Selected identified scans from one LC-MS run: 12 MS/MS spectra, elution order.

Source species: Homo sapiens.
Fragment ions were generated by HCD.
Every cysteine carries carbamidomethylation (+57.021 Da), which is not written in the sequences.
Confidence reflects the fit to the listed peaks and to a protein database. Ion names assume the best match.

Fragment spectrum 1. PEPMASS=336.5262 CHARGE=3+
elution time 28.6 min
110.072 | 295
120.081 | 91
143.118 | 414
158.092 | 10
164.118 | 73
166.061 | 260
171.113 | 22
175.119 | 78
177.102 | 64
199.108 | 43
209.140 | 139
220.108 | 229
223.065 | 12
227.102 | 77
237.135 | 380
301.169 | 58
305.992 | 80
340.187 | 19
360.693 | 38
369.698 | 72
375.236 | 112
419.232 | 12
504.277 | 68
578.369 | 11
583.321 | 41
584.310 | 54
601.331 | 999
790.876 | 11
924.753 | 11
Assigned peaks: 175.119 y1+; 375.236 y3+; 504.277 y4+; 601.331 y5+; 301.169 y5++; 369.698 y6++; 419.232 y7++; 171.113 b2+; 158.092 y1-NH3+; 583.321 y5-H2O+; 584.310 y5-NH3+; 360.693 y6-H2O++; 143.118 a2+; 199.108 internal-PE-CO; 209.140 internal-VH-CO; 227.102 internal-PE; 237.135 internal-VH; 340.187 internal-PEL; 110.072 imm(H)
Call: GLVHPELSR
Chance of being right: 99%
Not ruled out: none in contention
Backbone bonds with an ion: 6 of 8; Protein match: Very long-chain specific acyl-CoA dehydrogenase, mitochondrial (ACADVL, P49748); Position in protein: 523-531; Taxon: Homo sapiens; Observed mass: 1006.557 Da

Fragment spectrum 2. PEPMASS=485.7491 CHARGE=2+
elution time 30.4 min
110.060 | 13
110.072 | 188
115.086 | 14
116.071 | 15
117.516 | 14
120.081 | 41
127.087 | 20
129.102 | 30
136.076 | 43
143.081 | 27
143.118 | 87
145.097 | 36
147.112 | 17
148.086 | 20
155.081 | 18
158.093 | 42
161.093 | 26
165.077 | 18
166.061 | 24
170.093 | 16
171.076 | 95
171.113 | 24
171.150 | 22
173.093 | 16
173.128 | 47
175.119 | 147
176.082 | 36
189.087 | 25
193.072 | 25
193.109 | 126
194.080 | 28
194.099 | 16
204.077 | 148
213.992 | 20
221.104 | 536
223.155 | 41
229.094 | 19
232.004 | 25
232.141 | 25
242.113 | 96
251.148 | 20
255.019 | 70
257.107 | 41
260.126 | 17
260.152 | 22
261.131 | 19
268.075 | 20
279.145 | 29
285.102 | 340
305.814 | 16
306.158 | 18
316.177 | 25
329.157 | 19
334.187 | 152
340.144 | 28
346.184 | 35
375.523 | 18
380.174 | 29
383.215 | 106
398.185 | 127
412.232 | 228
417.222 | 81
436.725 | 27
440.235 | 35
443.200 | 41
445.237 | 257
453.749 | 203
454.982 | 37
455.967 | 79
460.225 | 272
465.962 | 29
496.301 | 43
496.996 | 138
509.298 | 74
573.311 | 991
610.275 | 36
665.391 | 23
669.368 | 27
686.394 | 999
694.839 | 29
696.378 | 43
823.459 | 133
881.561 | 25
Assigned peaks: 175.119 y1+; 232.141 y2+; 346.184 y3+; 460.225 y4+; 573.311 y5+; 686.394 y6+; 823.459 y7+; 412.232 y7++; 285.102 b2+; 398.185 b3+; 158.093 y1-NH3+; 329.157 y3-NH3+; 443.200 y4-NH3+; 669.368 y6-NH3+; 221.104 b2-CH4SO+; 334.187 b3-CH4SO+; 380.174 b3-H2O+; 257.107 a2+; 453.749 p-CH4SO++; 223.155 internal-HI-CO; 229.094 internal-NN; 251.148 internal-HI; 110.072 imm(H)
Call: M(ox)HILNNGR
Chance of being right: 99%
Not ruled out: none in contention
Backbone bonds with an ion: 7 of 7; Protein match: Very long-chain specific acyl-CoA dehydrogenase, mitochondrial (ACADVL, P49748); Position in protein: 334-341; Taxon: Homo sapiens; Observed mass: 969.484 Da

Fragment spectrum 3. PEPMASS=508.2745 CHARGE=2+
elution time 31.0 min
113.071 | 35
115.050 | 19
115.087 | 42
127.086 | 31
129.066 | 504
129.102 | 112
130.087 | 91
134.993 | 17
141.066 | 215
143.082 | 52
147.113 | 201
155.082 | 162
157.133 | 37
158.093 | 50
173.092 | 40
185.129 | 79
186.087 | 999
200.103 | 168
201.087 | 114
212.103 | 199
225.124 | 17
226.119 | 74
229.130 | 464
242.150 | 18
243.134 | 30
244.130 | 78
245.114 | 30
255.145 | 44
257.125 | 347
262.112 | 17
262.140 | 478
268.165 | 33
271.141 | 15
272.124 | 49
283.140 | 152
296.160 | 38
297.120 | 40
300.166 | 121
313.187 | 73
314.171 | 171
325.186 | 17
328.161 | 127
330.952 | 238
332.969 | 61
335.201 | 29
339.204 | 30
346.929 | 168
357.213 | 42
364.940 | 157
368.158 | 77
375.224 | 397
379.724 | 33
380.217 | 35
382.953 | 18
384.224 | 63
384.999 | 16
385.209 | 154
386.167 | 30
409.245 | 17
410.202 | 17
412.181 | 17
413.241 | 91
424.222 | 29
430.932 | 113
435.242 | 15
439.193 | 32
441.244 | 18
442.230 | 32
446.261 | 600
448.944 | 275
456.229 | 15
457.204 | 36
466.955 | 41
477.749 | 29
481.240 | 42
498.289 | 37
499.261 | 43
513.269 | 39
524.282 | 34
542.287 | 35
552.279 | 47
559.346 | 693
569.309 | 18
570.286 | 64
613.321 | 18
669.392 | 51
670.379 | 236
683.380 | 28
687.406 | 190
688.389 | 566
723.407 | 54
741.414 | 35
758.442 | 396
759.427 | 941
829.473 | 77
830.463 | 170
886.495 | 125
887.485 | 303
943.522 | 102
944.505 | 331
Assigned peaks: 147.113 y1+; 262.140 y2+; 375.224 y3+; 446.261 y4+; 559.346 y5+; 688.389 y6+; 759.427 y7+; 380.217 y7++; 830.463 y8+; 887.485 y9+; 944.505 y10+; 129.066 b2+; 186.087 b3+; 257.125 b4+; 328.161 b5+; 457.204 b6+; 570.286 b7+; 129.102 y1-H2O+; 130.087 y1-NH3+; 244.130 y2-H2O+; 245.114 y2-NH3+; 357.213 y3-H2O+; 670.379 y6-H2O+; 741.414 y7-H2O+; 435.242 y9-H2O++; 439.193 b6-H2O+; 552.279 b7-H2O+; 158.093 a3+; 229.130 a4+; 300.166 a5+; 115.050 internal-GG; 115.087 internal-AA-CO; 143.082 internal-AA; 157.133 internal-LA-CO; 173.092 internal-AQ(deam)-CO; 185.129 internal-LA; 200.103 internal-GAA; 201.087 internal-AQ(deam); 243.134 internal-Q(deam)L; 272.124 internal-AAQ(deam); 314.171 internal-AQ(deam)L; 385.209 internal-AAQ(deam)L; 413.241 internal-LALD
Call: AGGAAQ(deam)LALDK
Chance of being right: 99%
Not ruled out: none in contention
Backbone bonds with an ion: 10 of 10; Protein match: Very long-chain specific acyl-CoA dehydrogenase, mitochondrial (ACADVL, P49748); Position in protein: 41-51; Taxon: Homo sapiens; Observed mass: 1014.534 Da

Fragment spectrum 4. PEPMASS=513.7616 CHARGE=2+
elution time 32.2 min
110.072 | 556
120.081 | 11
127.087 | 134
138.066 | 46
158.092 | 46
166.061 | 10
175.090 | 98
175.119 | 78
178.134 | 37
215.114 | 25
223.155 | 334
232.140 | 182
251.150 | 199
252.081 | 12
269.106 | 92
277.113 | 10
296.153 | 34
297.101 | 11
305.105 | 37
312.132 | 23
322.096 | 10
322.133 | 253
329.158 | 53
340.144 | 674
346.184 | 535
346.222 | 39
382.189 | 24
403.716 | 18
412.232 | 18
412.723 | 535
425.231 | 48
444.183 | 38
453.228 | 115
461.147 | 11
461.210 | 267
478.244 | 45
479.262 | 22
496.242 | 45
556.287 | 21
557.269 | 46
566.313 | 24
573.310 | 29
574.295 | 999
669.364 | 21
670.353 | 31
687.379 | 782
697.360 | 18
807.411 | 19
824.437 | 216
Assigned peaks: 175.119 y1+; 232.140 y2+; 346.184 y3+; 461.210 y4+; 574.295 y5+; 687.379 y6+; 824.437 y7+; 412.723 y7++; 478.244 y8++; 340.144 b3+; 453.228 b4+; 566.313 b5+; 158.092 y1-NH3+; 215.114 y2-NH3+; 329.158 y3-NH3+; 444.183 y4-NH3+; 557.269 y5-NH3+; 670.353 y6-NH3+; 807.411 y7-NH3+; 322.133 b3-H2O+; 175.090 a2+; 425.231 a4+; 223.155 internal-HI-CO; 251.150 internal-HI; 269.106 internal-MH; 382.189 internal-MHI; 479.262 internal-HILN(deam); 110.072 imm(H)
Call: AMHILN(deam)NGR
Chance of being right: 90%
Not ruled out: AMHILNN(deam)GR, probability 5%
Same sequence; the site is what is uncertain.
Backbone bonds with an ion: 8 of 8; Protein match: Very long-chain specific acyl-CoA dehydrogenase, mitochondrial (ACADVL, P49748); Position in protein: 333-341; Taxon: Homo sapiens; Observed mass: 1025.509 Da

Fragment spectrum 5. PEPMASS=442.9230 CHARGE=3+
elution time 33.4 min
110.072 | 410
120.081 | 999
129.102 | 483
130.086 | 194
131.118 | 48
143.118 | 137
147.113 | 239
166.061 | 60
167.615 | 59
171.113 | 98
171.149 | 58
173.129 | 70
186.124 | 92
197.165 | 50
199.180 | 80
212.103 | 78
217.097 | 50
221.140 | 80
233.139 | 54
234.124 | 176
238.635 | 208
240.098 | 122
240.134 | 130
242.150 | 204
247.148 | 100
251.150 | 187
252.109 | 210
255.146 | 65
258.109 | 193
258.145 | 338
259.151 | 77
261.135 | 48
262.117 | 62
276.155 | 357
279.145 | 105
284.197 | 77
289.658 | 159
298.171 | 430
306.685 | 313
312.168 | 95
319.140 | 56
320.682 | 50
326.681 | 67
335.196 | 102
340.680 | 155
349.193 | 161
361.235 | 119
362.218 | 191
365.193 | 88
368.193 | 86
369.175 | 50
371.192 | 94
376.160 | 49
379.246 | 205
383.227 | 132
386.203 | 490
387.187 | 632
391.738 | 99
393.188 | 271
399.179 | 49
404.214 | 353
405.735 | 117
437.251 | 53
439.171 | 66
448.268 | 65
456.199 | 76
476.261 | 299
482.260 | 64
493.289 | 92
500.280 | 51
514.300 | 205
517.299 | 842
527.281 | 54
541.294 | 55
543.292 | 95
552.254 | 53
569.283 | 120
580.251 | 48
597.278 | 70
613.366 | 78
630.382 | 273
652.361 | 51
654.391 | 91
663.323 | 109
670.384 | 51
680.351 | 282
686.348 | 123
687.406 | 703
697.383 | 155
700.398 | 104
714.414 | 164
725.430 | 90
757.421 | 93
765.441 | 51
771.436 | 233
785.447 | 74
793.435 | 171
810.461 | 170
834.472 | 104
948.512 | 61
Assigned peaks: 147.113 y1+; 276.155 y2+; 404.214 y3+; 517.299 y4+; 259.151 y4++; 630.382 y5+; 687.406 y6+; 834.472 y7+; 948.512 y8+; 543.292 y9++; 379.246 b3+; 493.289 b4+; 247.148 b4++; 320.682 b5++; 697.383 b6+; 349.193 b6++; 810.461 b7+; 405.735 b7++; 129.102 y1-H2O+; 130.086 y1-NH3+; 258.145 y2-H2O+; 386.203 y3-H2O+; 387.187 y3-NH3+; 670.384 y6-NH3+; 361.235 b3-H2O+; 362.218 b3-NH3+; 476.261 b4-NH3+; 238.635 b4-NH3++; 312.168 b5-NH3++; 680.351 b6-NH3+; 340.680 b6-NH3++; 793.435 b7-NH3+; 437.251 p-NH3+++; 143.118 internal-GL-CO; 171.113 internal-GL; 234.124 internal-NF-CO; 240.098 internal-QE-H2O; 242.150 internal-IQ; 251.150 internal-IH; 252.109 internal-HN; 258.109 internal-QE; 262.117 internal-NF; 284.197 internal-GLI; 319.140 internal-NFG; 365.193 internal-IHN; 371.192 internal-IQE; 399.179 internal-HNF; 456.199 internal-HNFG; 110.072 imm(H); 120.081 imm(F)
Call: KIHNFGLIQEK
Chance of being right: 99%
Not ruled out: none in contention
Backbone bonds with an ion: 9 of 10; Protein match: Very long-chain specific acyl-CoA dehydrogenase, mitochondrial (ACADVL, P49748); Position in protein: 372-382; Taxon: Homo sapiens; Observed mass: 1325.747 Da

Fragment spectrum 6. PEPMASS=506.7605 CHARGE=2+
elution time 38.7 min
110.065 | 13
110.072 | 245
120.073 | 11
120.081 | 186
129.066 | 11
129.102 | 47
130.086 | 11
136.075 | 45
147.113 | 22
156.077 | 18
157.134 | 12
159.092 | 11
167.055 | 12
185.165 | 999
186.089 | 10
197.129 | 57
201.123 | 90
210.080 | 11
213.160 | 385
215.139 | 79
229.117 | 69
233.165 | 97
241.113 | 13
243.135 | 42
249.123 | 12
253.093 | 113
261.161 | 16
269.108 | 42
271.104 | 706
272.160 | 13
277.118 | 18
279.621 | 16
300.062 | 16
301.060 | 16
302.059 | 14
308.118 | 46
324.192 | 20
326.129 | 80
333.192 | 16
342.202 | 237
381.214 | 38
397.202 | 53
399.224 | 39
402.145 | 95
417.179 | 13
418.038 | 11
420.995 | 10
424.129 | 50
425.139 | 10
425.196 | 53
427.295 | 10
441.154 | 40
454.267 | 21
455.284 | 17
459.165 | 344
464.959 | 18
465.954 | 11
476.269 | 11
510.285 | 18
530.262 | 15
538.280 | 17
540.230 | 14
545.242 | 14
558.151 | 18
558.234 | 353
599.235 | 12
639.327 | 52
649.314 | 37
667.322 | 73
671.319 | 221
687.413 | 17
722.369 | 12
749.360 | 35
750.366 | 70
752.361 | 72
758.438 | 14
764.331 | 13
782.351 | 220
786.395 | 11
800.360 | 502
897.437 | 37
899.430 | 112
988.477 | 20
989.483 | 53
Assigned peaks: 271.104 y2+; 402.145 y3+; 459.165 y4+; 558.234 y5+; 279.621 y5++; 671.319 y6+; 800.360 y7+; 899.430 y8+; 213.160 b2+; 342.202 b3+; 455.284 b4+; 253.093 y2-H2O+; 441.154 y4-H2O+; 782.351 y7-H2O+; 324.192 b3-H2O+; 185.165 a2+; 427.295 a4+; 201.123 internal-VE-CO; 215.139 internal-EI-CO; 229.117 internal-VE; 241.113 internal-MH-CO; 243.135 internal-EI; 269.108 internal-MH; 326.129 internal-GMH; 399.224 internal-EIVG; 425.196 internal-VGMH; 110.072 imm(H)
Call: LVEIVGMHD
Chance of being right: 99%
Not ruled out: none in contention
Backbone bonds with an ion: 7 of 8; Protein match: Very long-chain specific acyl-CoA dehydrogenase, mitochondrial (ACADVL, P49748); Position in protein: 163-171; Taxon: Homo sapiens; Observed mass: 1011.506 Da

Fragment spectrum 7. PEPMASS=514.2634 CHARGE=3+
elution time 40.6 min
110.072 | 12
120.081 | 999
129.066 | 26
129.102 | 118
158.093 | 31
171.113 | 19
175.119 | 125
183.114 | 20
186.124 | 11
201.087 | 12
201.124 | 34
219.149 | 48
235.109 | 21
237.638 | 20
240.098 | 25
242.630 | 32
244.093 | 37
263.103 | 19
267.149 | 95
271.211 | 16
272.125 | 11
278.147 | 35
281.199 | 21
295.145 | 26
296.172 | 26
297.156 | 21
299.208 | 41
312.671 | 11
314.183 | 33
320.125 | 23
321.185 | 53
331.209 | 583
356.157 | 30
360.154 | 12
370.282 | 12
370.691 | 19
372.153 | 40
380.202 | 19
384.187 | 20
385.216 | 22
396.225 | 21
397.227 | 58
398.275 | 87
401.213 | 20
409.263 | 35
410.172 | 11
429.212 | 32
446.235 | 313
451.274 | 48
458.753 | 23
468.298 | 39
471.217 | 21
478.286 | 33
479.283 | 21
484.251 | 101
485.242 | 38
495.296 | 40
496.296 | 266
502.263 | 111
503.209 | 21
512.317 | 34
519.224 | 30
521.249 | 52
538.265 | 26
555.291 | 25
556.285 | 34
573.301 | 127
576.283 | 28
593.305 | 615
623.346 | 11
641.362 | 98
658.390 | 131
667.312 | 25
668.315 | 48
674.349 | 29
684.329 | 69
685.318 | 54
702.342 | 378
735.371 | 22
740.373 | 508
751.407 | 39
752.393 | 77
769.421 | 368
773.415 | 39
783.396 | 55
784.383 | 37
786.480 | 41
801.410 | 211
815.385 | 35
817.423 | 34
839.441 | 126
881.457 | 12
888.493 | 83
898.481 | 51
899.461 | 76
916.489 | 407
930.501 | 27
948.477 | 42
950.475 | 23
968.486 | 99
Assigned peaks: 175.119 y1+; 331.209 y3+; 446.235 y4+; 593.305 y5+; 297.156 y5++; 740.373 y6+; 370.691 y6++; 839.441 y7+; 968.486 y8+; 401.213 b4+; 502.263 b5+; 573.301 b6+; 702.342 b7+; 801.410 b8+; 948.477 b9+; 158.093 y1-NH3+; 314.183 y3-NH3+; 429.212 y4-NH3+; 576.283 y5-NH3+; 950.475 y8-H2O+; 183.114 b2-NH3+; 384.187 b4-NH3+; 484.251 b5-H2O+; 242.630 b5-H2O++; 555.291 b6-H2O+; 278.147 b6-H2O++; 684.329 b7-H2O+; 685.318 b7-NH3+; 783.396 b8-H2O+; 784.383 b8-NH3+; 674.349 a7+; 773.415 a8+; 201.087 internal-AE; 235.109 internal-FD-CO; 263.103 internal-FD; 267.149 internal-FF-CO; 272.125 internal-DGV; 295.145 internal-FF; 320.125 internal-FDG; 410.172 internal-FFD; 120.081 imm(F)
Call: KASNTAEVFFDGVR
Chance of being right: 99%
Not ruled out: none in contention
Backbone bonds with an ion: 9 of 13; Protein match: Very long-chain specific acyl-CoA dehydrogenase, mitochondrial (ACADVL, P49748); Position in protein: 303-316; Taxon: Homo sapiens; Observed mass: 1539.768 Da

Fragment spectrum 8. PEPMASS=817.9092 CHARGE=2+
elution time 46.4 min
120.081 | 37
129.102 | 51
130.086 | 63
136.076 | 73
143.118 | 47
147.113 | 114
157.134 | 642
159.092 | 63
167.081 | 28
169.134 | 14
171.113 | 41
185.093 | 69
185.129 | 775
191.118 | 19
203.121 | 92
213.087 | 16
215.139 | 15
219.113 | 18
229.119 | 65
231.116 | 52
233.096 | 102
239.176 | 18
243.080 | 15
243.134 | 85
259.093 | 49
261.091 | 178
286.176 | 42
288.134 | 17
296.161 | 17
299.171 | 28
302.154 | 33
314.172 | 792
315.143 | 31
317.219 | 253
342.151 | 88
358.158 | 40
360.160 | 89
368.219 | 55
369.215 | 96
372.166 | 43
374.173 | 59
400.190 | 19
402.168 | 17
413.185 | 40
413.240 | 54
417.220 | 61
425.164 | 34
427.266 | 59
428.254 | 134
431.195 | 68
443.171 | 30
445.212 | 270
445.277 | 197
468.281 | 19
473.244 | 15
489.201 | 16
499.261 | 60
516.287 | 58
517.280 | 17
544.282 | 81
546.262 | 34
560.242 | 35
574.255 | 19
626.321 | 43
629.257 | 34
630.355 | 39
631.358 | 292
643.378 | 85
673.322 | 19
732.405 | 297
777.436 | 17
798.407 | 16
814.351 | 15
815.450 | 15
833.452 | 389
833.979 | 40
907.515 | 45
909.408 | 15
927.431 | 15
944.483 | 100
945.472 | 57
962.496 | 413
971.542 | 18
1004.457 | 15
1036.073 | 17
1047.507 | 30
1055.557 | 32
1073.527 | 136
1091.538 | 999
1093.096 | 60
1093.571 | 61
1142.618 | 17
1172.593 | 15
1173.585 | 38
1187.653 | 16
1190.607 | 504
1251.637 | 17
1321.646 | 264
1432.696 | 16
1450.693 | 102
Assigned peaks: 147.113 y1+; 317.219 y3+; 445.277 y4+; 631.358 y5+; 732.405 y6+; 833.452 y7+; 962.496 y8+; 1091.538 y9+; 1190.607 y10+; 1321.646 y11+; 1450.693 y12+; 185.129 b2+; 314.172 b3+; 445.212 b4+; 544.282 b5+; 673.322 b6+; 1004.457 b9+; 129.102 y1-H2O+; 130.086 y1-NH3+; 427.266 y4-H2O+; 428.254 y4-NH3+; 944.483 y8-H2O+; 945.472 y8-NH3+; 1073.527 y9-H2O+; 1172.593 y10-H2O+; 1173.585 y10-NH3+; 296.161 b3-H2O+; 157.134 a2+; 286.176 a3+; 417.220 a4+; 516.287 a5+; 143.118 internal-GL-CO; 171.113 internal-GL; 203.121 internal-MV-CO; 215.139 internal-LE-CO; 229.119 internal-VE; 231.116 internal-MV; 233.096 internal-EM-CO; 243.080 internal-EM-H2O; 243.134 internal-LE; 259.093 internal-EE; 261.091 internal-EM; 288.134 internal-TW; 299.171 internal-QGL; 315.143 internal-WQ; 342.151 internal-EMV-H2O; 358.158 internal-VEE; 360.160 internal-EMV; 372.166 internal-WQG; 374.173 internal-LEM; 473.244 internal-LEMV; 489.201 internal-EMVE; 159.092 imm(W)
Call: ALEMVEETTWQGLK
Chance of being right: 99%
Not ruled out: none in contention
Backbone bonds with an ion: 11 of 13; Protein match: Very long-chain specific acyl-CoA dehydrogenase, mitochondrial (ACADVL, P49748); Position in protein: 124-137; Taxon: Homo sapiens; Observed mass: 1633.804 Da

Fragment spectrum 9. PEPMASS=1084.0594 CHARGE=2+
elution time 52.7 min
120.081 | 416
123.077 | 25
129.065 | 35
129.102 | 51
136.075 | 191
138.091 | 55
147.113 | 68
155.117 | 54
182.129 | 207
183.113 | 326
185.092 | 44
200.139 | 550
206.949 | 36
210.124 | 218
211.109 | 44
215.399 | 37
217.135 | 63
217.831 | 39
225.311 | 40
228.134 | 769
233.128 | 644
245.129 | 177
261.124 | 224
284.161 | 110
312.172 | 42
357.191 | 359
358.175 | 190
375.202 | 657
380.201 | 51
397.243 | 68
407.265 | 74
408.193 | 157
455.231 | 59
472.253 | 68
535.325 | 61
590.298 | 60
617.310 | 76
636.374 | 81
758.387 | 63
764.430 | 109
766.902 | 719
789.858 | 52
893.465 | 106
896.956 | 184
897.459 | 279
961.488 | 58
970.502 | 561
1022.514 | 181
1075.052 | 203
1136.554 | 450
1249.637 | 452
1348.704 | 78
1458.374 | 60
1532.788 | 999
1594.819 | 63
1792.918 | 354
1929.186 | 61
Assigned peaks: 147.113 y1+; 407.265 y3+; 535.325 y4+; 636.374 y5+; 764.430 y6+; 893.465 y7+; 1022.514 y8+; 1136.554 y9+; 1249.637 y10+; 1348.704 y11+; 1532.788 y13+; 766.902 y13++; 1792.918 y15+; 896.956 y15++; 970.502 y16++; 228.134 b2+; 375.202 b3+; 472.253 b4+; 129.102 y1-H2O+; 758.387 y13-NH3++; 961.488 y16-H2O++; 210.124 b2-H2O+; 211.109 b2-NH3+; 357.191 b3-H2O+; 358.175 b3-NH3+; 455.231 b4-NH3+; 617.310 b5-H2O+; 200.139 a2+; 1075.052 p-H2O++; 185.092 internal-PS; 217.135 internal-FP-CO; 233.128 internal-PY-CO; 245.129 internal-FP; 261.124 internal-PY; 284.161 internal-PSV; 397.243 internal-PSVL; 408.193 internal-FPY; 120.081 imm(F); 136.075 imm(Y); 897.459 y15++ isotope
Call: QVFPYPSVLNEEQTQFLK
Chance of being right: 99%
Not ruled out: none in contention
Backbone bonds with an ion: 14 of 17; Protein match: Very long-chain specific acyl-CoA dehydrogenase, mitochondrial (ACADVL, P49748); Position in protein: 86-103; Taxon: Homo sapiens; Observed mass: 2166.104 Da

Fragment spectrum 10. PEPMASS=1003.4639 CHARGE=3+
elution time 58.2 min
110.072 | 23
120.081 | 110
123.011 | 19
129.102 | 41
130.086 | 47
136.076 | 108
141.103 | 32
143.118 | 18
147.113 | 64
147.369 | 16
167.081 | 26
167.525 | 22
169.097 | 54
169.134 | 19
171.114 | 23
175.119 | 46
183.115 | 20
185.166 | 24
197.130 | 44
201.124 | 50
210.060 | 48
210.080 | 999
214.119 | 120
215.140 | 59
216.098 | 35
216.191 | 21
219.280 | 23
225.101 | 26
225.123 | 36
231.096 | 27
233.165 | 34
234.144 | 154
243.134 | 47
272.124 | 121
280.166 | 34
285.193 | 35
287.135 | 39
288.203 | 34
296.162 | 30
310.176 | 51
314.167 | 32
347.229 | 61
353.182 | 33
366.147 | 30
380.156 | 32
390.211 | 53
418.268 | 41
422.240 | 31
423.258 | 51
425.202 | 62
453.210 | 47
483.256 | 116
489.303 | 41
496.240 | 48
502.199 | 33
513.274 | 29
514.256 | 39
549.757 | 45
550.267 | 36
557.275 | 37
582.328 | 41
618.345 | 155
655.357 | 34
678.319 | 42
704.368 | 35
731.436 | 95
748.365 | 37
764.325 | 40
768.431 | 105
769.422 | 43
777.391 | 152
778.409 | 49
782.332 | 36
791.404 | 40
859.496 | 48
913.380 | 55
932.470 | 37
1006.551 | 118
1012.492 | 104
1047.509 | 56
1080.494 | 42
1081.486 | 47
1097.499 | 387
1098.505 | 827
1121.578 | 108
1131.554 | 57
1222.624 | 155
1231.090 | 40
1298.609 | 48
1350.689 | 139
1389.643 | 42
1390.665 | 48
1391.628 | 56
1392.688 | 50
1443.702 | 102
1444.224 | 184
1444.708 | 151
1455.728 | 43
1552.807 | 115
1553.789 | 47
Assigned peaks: 147.113 y1+; 234.144 y2+; 347.229 y3+; 418.268 y4+; 489.303 y5+; 618.345 y6+; 731.436 y7+; 859.496 y8+; 1006.551 y9+; 1121.578 y10+; 1222.624 y11+; 1350.689 y13+; 1231.090 y23++; 201.124 b2+; 782.332 b7+; 913.380 b8+; 129.102 y1-H2O+; 130.086 y1-NH3+; 183.115 b2-H2O+; 764.325 b7-H2O+; 1081.486 b10-H2O+; 272.124 internal-EAA; 366.147 internal-MAY; 120.081 imm(F); 136.076 imm(Y)
Call: VTESMAYMVSANMDQGATDFQIEAAISK
Chance of being right: 99%
Not ruled out: none in contention
Backbone bonds with an ion: 16 of 27; Protein match: Very long-chain specific acyl-CoA dehydrogenase, mitochondrial (ACADVL, P49748); Position in protein: 392-419; Taxon: Homo sapiens; Observed mass: 3007.370 Da

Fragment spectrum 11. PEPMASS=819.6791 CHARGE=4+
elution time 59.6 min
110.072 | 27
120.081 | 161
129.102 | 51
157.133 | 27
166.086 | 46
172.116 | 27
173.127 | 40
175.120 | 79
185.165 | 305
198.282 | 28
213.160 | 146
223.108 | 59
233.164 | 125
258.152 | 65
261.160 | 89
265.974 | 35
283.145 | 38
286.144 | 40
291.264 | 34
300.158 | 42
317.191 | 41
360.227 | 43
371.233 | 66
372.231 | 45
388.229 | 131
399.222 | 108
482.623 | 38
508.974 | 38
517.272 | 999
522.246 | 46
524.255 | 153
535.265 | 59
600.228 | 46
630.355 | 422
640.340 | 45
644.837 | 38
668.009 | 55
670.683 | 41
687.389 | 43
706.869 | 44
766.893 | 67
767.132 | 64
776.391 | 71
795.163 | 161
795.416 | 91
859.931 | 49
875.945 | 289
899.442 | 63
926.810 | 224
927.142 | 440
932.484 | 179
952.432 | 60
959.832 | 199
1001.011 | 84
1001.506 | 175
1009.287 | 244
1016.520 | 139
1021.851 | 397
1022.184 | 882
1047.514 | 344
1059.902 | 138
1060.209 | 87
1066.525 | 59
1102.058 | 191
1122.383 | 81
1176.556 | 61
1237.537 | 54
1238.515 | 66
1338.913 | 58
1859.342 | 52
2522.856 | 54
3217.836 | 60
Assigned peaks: 175.120 y1+; 535.265 y5+; 875.945 y17++; 932.484 y18++; 1001.011 y19++; 1066.525 y20++; 1102.058 y21++; 926.810 y27+++; 959.832 y28+++; 1021.851 y30+++; 213.160 b2+; 399.222 b4+; 706.869 b14++; 185.165 a2+; 300.158 internal-LGE; 110.072 imm(H); 120.081 imm(F); 927.142 y27+++ isotope; 1001.506 y19++ isotope; 1022.184 y30+++ isotope
Call: VLGEVGSGFKVAMHILNNGRFGMAAALAGTMR
Chance of being right: 90%
Not ruled out: none in contention
Backbone bonds with an ion: 10 of 31; Protein match: Very long-chain specific acyl-CoA dehydrogenase, mitochondrial (ACADVL, P49748); Position in protein: 322-353; Taxon: Homo sapiens; Observed mass: 3274.687 Da

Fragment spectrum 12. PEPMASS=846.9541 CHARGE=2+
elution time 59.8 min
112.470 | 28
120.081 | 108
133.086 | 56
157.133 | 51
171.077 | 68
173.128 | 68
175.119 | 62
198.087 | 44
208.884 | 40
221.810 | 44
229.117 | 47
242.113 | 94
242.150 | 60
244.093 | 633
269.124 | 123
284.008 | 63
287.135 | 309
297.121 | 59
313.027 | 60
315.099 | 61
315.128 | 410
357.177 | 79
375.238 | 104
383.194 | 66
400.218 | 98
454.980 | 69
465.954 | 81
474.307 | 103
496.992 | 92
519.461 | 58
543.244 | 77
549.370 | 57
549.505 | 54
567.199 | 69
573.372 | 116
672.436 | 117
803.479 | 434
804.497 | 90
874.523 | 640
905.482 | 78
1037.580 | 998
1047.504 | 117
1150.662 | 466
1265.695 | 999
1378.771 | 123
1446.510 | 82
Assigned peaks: 175.119 y1+; 375.238 y3+; 474.307 y4+; 573.372 y5+; 672.436 y6+; 803.479 y7+; 874.523 y8+; 1037.580 y9+; 1150.662 y10+; 1265.695 y11+; 1378.771 y12+; 244.093 b3+; 315.128 b4+; 543.244 b6+; 297.121 b4-H2O+; 287.135 a4+; 229.117 internal-ID; 242.150 internal-GAI; 357.177 internal-DGAI
Call: ADGAIDLYAMVVVLSR
Chance of being right: 99%
Not ruled out: none in contention
Backbone bonds with an ion: 12 of 15; Protein match: Very long-chain specific acyl-CoA dehydrogenase, mitochondrial (ACADVL, P49748); Position in protein: 569-584; Taxon: Homo sapiens; Observed mass: 1691.894 Da